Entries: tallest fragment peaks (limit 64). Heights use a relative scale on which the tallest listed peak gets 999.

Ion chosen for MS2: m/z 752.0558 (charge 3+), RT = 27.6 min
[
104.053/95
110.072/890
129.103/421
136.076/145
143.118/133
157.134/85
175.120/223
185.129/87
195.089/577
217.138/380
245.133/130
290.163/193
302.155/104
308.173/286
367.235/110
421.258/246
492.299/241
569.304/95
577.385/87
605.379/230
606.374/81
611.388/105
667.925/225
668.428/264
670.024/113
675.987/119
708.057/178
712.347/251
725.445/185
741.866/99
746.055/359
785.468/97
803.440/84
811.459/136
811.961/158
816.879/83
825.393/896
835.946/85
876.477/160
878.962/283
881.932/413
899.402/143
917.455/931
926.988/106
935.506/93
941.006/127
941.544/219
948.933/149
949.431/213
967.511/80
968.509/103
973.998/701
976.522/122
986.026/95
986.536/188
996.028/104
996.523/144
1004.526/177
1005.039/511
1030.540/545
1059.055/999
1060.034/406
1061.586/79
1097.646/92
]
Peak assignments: y1 at 175.120, y12 2+ at 712.347, y14 2+ at 825.393, y15 2+ at 881.932, y16 2+ at 917.455, y17 2+ at 973.998, y18 2+ at 1030.540, y19 2+ at 1059.055, b2 at 195.089, b3 at 308.173, b4 at 421.258, b5 at 492.299, b6 at 605.379, y14-NH3 2+ at 816.879, b3-H2O at 290.163, a6 at 577.385, precursor-H2O 3+ at 746.055, LA-CO internal at 157.134, LA internal at 185.129, ML-CO internal at 217.138, ML internal at 245.133, imm(M) at 104.053, imm(H) at 110.072
First choice: HGLLALPEGFNRGQESEMLR
Certainty: 90%
PTMs: none
Formula: C97H156N30O30S
Calculated mass: 2253.1324 Da
Precursor error: +5.8 ppm
Intensity explained: 58%
Bonds covered: 8 of 19
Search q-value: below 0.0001
Protein: Polysaccharide biosynthesis protein (DEACI_0991, A0A8S0W239)
Residues: 379-398
Precursor neutral mass: 2253.146 Da

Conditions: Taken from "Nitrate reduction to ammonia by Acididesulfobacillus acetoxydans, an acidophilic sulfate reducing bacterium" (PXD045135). Material from Acididesulfobacillus acetoxydans was analysed. The sample: strain: DSM 29876; material: cells; medium: anoxic basal medium with glycerol and yeast extract; time: mid-exponential phase; treatment: sulfate as electron acceptor (20 mM sulfate). Protein cleavage by trypsin. The peptide ions were fragmented by HCD; the mass spectrometer was Orbitrap Exploris 480.